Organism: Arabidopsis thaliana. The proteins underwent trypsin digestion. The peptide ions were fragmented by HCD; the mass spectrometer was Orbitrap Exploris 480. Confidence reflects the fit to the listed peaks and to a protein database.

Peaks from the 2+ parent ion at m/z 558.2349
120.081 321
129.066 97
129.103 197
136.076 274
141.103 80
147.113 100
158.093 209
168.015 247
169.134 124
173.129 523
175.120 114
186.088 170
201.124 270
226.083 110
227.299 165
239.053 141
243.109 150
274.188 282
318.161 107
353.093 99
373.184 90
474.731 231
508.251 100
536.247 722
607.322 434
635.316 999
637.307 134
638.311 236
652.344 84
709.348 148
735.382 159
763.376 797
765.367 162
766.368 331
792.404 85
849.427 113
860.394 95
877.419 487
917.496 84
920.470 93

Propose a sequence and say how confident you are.
1) RESYVQNAC[Methylthio] | 99%

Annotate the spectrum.
ion	m/z
immonium Y	136.076
internal NA-CO	158.093
y1	168.015
internal NA	186.088
y2	239.053
internal QN	243.109
b5++	318.161
y3	353.093
b3	373.184
b8++	474.731
a4	508.251
b4	536.247
a5	607.322
b5	635.316
a6	735.382
b6	763.376
a7	849.427
b7-NH3	860.394
b7	877.419

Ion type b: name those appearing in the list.
b3, b4, b5, b6, b7 and b8.

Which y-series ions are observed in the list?
y1, y2 and y3.